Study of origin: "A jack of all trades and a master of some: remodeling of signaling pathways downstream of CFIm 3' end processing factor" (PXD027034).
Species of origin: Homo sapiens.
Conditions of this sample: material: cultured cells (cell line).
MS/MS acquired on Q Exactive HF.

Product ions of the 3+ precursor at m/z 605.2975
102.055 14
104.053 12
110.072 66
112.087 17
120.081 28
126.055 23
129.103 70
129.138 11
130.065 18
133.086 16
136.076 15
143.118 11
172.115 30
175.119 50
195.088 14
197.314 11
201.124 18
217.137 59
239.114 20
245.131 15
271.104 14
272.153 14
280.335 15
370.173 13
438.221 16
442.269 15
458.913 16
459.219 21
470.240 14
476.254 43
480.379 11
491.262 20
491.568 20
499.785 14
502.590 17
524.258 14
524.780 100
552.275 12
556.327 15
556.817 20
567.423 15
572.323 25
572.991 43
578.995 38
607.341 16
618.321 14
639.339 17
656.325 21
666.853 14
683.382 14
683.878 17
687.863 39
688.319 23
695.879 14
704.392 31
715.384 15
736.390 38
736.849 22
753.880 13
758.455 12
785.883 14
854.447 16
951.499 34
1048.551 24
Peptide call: not identified